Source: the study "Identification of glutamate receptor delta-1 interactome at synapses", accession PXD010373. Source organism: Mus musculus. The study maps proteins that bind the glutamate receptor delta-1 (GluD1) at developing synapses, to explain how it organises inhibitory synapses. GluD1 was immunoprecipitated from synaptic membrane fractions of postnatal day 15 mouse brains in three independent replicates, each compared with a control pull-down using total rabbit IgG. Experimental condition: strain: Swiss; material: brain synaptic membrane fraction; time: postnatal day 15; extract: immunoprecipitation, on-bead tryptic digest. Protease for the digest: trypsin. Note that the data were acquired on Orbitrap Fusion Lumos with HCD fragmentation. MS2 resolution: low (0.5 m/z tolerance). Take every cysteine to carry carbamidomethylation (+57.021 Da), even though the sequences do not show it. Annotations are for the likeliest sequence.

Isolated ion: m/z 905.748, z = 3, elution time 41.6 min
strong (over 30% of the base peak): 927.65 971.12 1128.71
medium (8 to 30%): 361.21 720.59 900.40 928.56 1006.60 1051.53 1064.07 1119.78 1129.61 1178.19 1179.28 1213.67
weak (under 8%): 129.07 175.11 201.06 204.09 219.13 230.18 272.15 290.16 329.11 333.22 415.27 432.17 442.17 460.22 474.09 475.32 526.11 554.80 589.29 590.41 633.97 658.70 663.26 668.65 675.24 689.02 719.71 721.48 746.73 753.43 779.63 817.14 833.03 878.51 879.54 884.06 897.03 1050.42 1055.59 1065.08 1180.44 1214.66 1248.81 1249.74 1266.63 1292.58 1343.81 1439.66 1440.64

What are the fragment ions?
- 175.11: y1 +R
- 1051.53: y9
- 554.80: y10 2+ +G
- 590.41: y11 2+ +A
- 1439.66: y13 +PY
- 720.59: y13 2+
- 927.65: y17 2+
- 971.12: y18 2+ +S
- 1006.60: y19 2+ +A
- 1064.07: y20 2+ +D
- 1128.71: y21 2+ +E
- 1178.19: y22 2+ +V
- 1213.67: y23 2+ +A
- 1292.58: y25 2+ +SA
- 219.13: b2 +MS
- 290.16: b3 +A
- 361.21: b4 +A
- 460.22: b5 +V
- 589.29: b6 +E
- 1119.78: y21-H2O 2+
- 201.06: b2-H2O
- 272.15: b3-H2O
- 442.17: b5-H2O
- 1440.64: y13 isotope

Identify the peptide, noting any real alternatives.
MSAAVEDASPPGYPYAGPSPSAHHYR [99%]

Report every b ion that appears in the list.
b2, b3, b4, b5 and b6.